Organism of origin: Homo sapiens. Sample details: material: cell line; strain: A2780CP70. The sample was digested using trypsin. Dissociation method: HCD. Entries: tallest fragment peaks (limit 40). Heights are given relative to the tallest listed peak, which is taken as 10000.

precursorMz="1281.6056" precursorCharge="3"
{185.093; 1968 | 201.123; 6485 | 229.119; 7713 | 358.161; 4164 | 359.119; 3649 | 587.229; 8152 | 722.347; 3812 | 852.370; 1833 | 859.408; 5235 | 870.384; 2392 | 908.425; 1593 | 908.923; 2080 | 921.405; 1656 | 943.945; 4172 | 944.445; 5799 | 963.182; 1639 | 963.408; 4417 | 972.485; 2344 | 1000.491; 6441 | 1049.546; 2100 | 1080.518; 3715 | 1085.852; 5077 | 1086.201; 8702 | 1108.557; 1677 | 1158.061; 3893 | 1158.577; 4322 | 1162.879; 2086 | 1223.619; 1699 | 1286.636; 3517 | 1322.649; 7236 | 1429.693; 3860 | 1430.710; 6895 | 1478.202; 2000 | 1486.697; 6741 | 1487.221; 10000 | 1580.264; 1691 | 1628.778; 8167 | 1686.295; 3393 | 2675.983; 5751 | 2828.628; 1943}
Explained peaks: y7 722.35 | y8 +H 859.41 | y9 +L 972.49 | y17²⁺ 908.43 | y18²⁺ +A 943.95 | y19²⁺ +I 1000.49 | y22²⁺ +TTI 1158.06 | y24²⁺ +QE 1286.64 | y27²⁺ +SQA 1429.69 | y28²⁺ +N[+0.9840] 1487.22 | y30²⁺ +SV 1580.26 | y31²⁺ +P 1628.78 | y32²⁺ +D 1686.30 | b2 +DL 229.12 | b3 +E 358.16 | b5 +ND 587.23 | b8 +PSV 870.38 | y28-H2O²⁺ 1478.20 | b8-H2O 852.37 | a2 201.12 | internal PS 185.09 | internal END 359.12 | y17²⁺ 13C 908.92 | y18²⁺ 13C 944.45
Putative peptide: DLENDPSVN[+0.9840]SQAQETTIIASNAEEAEILHSAC[+57.0215]GLSK
Estimated confidence: 70%
Runners-up: DLENDPSVNSQAQ[+0.9840]ETTIIASNAEEAEILHSAC[+57.0215]GLSK (prob. 10%); DLENDPSVNSQ[+0.9840]AQETTIIASNAEEAEILHSAC[+57.0215]GLSK (prob. 5%)
Positional isomers that this scan does not fully resolve.
Protein: Torsin-1A-interacting protein 2 (TOR1AIP2, Q8NFQ8); Position in protein: 16-51; Precursor neutral mass: 3841.795 Da